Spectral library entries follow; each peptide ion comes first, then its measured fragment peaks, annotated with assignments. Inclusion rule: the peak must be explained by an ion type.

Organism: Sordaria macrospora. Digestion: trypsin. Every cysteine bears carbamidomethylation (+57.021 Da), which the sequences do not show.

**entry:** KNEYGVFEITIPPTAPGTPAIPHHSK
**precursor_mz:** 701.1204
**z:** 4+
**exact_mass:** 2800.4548
mass/charge  RelativeIntensity %  assignment
197.127  3  int IT-H2O
215.139  2  int IT
235.119  2  int PH
249.123  1  int FE-CO
277.119  5  int FE
282.181  1  int PAI
296.160  2  int PPT
367.198  5  int PPTA
371.204  9  y3
372.182  3  b3
475.219  22  b8-H2O 2+
508.256  1  y4
537.304  1  int PGTPAI
587.307  3  y5-H2O
591.297  2  b10 2+
605.315  33  y5
674.322  1  b6-NH3
691.342  13  b6
718.404  2  y6
838.409  10  b7
886.492  6  y8
949.451  2  b8-H2O
967.451  13  b8
1080.526  5  b9
1123.597  6  y11-H2O
1141.609  14  y11
1163.575  22  b10-H2O
1181.577  6  b10
1294.653  3  b11
1410.753  3  y14
1489.780  10  y15-H2O
1507.795  100  y15
Match probability: 0.99

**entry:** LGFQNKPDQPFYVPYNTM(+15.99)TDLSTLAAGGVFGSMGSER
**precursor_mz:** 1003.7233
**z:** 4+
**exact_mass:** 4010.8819
mass/charge  RelativeIntensity %  assignment
304.163  4  y2
341.146  10  int PDQ
375.166  9  int PYN
391.192  5  y3
408.190  11  int PFY
446.239  3  b4
448.215  20  y4
476.211  6  int PYNT
507.260  7  int PFYV
560.280  4  b5
579.257  10  y5
585.266  4  int PDQPF
666.286  19  y6
671.346  5  b6-NH3
688.379  15  b6
709.841  3  b12-NH3 2+
711.348  2  y15-H2O 2+
723.309  70  y7
748.328  6  int PDQPFY
852.364  2  y8-H2O
870.377  100  y8
969.440  18  y9
1011.474  4  b9-NH3
1026.466  40  y10
1028.511  30  b9
1065.479  4  y11-H2O
1083.490  100  y11
1154.525  53  y12
1225.563  43  y13
1244.637  4  a11
1272.630  14  b11
1321.610  2  y14-NH3
1338.631  9  y14
1407.694  12  a12
1421.665  7  y15-H2O
1435.699  24  b12
1439.675  6  y15
1506.778  2  a13
1517.736  3  b13-NH3
1534.766  82  b13
Match probability: 0.90